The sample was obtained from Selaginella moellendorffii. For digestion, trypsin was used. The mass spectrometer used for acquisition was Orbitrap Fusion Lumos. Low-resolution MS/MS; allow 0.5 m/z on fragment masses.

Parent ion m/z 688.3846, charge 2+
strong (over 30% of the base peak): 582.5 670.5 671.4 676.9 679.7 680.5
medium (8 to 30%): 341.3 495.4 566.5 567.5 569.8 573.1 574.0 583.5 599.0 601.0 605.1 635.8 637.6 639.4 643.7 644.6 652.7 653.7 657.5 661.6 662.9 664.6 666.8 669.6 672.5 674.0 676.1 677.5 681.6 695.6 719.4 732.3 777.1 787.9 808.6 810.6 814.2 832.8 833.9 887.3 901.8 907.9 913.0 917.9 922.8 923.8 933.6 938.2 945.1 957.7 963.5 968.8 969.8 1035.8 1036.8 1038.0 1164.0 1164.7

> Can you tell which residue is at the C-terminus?
Lysine [K].

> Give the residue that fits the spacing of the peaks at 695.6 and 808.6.
Between the peaks lies a gap of 113.0, matching leucine or isoleucine (L/I), for which the residue mass is 113.1.

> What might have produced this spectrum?
1. VLQLNIEASFNK, near certain

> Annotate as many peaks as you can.
m/z 495.4: y_4
m/z 566.5: y_5
m/z 695.6: y_6
m/z 808.6: y_7
m/z 922.8: y_8
m/z 1035.8: y_9
m/z 1164.0: y_10
m/z 582.5: y_10^2+
m/z 341.3: b_3
m/z 810.6: b_7
m/z 968.8: b_9
m/z 677.5: y_6-H2O
m/z 664.6: b_6-NH3
m/z 679.7: precursor-H2O^2+

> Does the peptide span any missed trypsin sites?
Count: 0.

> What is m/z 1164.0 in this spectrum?
m/z: 1164.0 | Ion: y_10 | Description: the last 10 residues (QLNIEASFNK), charge 1+

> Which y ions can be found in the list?
y4, y5, y6, y7, y8, y9 and y10.